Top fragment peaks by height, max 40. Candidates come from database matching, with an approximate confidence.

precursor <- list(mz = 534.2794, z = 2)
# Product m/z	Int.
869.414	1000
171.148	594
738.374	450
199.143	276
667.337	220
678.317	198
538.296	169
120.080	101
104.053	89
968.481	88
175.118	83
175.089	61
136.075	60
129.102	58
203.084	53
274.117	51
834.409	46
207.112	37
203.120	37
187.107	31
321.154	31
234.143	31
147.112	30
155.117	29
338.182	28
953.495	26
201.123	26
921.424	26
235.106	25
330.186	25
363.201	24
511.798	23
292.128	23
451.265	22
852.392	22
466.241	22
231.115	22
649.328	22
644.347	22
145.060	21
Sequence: VVMAESLYR
Conf.: confident, 99%
Matched intensity: 80%; From protein: Ribosomal RNA large subunit methyltransferase H (rlmH, Q9KTF1); Position in protein: 135-143; Neutral mass: 1066.544 Da; Order not fixed by the main ion series: none
Labelled peaks: y1 = 175.118; y2 = 338.182; y3 = 451.265; y4 = 538.296; y5 = 667.337; y6 = 738.374; y7 = 869.414; y8 = 968.481; b2 = 199.143; b3 = 330.186; y2-NH3 = 321.154; y5-H2O = 649.328; y7-NH3 = 852.392; a2 = 171.148; internal MA-CO = 175.089; internal SL = 201.123; internal MA = 203.084; internal VM-CO = 203.120; internal VM = 231.115; imm. M = 104.053; imm. Y = 136.075

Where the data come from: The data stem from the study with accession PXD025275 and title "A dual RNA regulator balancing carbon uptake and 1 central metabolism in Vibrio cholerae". Sampled organism(s): Vibrio cholerae O1 biovar El Tor str. N16961. Co-immunoprecipitation proteomics to identify proteins binding the small protein VcdP in Vibrio cholerae. Wild-type cells carrying an empty vector control or a SPA-tagged VcdP over-expression plasmid were pulled down with anti-FLAG antibody, in three replicates each. Conditions of this sample: material: cell lysate immunoprecipitate; genotype: wild type with SPA-tagged vcdP over-expression plasmid; treatment: anti-FLAG pull-down; medium: LB; time: mid-log phase. Digestion protease: trypsin. These are HCD spectra acquired on Q Exactive Plus.